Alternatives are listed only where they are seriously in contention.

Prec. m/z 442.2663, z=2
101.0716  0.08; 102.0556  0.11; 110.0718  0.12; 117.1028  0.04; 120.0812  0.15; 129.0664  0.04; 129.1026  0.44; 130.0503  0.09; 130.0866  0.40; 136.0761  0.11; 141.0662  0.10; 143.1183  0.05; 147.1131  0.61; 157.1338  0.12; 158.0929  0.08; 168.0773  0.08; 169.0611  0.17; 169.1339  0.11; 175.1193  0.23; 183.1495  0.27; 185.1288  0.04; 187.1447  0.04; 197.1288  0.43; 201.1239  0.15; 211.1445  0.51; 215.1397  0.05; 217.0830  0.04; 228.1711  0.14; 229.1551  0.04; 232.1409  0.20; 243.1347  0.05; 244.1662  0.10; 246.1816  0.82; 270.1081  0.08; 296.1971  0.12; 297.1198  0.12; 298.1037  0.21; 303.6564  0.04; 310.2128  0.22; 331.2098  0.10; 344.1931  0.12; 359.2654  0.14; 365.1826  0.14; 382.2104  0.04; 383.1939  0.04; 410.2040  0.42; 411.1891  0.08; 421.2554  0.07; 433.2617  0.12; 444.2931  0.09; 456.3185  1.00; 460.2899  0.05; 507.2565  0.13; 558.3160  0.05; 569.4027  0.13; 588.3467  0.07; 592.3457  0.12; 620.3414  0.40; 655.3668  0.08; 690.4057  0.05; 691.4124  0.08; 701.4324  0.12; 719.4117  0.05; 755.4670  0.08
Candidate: QGELPLVK
Conf.: 99%
Elemental formula: C40H70N10O12; Matched intensity: 66%; Bonds covered: 6 of 7; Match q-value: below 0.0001; From protein: Cleavage and polyadenylation specificity factor subunit 1 (CPSF1, Q10570); Organism: Homo sapiens; Neutral mass: 882.518 Da; Residues the ladder does not order: G2-E3
Matched peaks: 147.1131 y1, 246.1816 y2, 359.2654 y3, 456.3185 y4, 569.4027 y5, 755.4670 y7, 129.1026 y1-18, 130.0866 y1-17, 228.1711 y2-18, 229.1551 y2-17, 168.0773 b2-18, 169.0611 b2-17, 297.1198 b3-18, 298.1037 b3-17, 410.2040 b4-18, 411.1891 b4-17, 507.2565 b5-18, 620.3414 b6-18, 719.4117 b7-18, 101.0716 a1, 158.0929 a2, 433.2617 parent-18^2, 183.1495 internal LP-28, 211.1445 internal LP, 215.1397 internal EL-28, 243.1347 internal EL, 310.2128 internal PLV, 102.0556 Imm-E

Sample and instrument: Enzyme used for proteolysis: trypsin. The technique used to fragment the peptides was HCD.